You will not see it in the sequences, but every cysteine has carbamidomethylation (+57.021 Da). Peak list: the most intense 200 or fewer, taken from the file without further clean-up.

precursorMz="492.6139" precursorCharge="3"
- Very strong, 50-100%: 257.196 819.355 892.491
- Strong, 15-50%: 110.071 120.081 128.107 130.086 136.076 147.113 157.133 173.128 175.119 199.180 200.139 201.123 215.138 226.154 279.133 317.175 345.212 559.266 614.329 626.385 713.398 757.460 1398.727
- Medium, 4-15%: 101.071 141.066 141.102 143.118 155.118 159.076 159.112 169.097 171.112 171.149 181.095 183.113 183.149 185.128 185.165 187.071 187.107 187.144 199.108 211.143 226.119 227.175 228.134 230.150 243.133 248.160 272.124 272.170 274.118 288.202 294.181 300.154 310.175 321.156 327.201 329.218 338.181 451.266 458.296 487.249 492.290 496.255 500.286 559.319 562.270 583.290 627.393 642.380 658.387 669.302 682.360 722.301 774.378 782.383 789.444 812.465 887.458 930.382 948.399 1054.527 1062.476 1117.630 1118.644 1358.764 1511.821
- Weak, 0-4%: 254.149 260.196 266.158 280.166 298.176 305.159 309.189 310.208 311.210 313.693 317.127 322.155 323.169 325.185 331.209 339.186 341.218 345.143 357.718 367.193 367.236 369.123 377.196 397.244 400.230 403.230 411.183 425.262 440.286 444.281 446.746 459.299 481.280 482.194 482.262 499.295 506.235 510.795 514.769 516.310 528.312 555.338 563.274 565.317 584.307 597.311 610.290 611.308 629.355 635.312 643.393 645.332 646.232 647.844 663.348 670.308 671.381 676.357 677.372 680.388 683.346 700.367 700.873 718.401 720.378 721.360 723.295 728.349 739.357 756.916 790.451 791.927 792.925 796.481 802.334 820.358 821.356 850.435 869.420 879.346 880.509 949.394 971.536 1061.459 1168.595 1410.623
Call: VTGTPKPIVSWYK
Confidence: 99%
Calculated monoisotopic mass: 1474.8184 Da
Explained intensity: 16%
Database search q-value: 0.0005
Species: Mus musculus
Order not shown by the fragments: V1-T2, G3-T4, P7-I8
Peak labels: 147.113 = y1 | 310.175 = y2 | 496.255 = y3 | 583.290 = y4 | 682.360 = y5 | 892.491 = y7 | 446.746 = y7++ | 510.795 = y8++ | 1117.630 = y9 | 559.319 = y9++ | 201.123 = b2 | 130.086 = y1-NH3 | 629.355 = y11-H2O++ | 1358.764 = y12-H2O | 183.113 = b2-H2O | 173.128 = a2 | 230.150 = a3 | 136.076 = Imm-Y
Looks chimeric with: GDVVYIYR, charge 2, m/z 492.76; its peaks: 175.119 = y1 | 272.124 = b3 | 338.181 = y2 | 451.266 = y3 | 614.329 = y4 | 713.398 = y5 | 812.465 = y6

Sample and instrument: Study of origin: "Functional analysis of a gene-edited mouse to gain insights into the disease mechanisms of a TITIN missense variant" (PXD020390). The biological source of the sample is Mus musculus. Sample details: material: heart. Protease: trypsin. The experiment used Q Exactive as its mass spectrometer.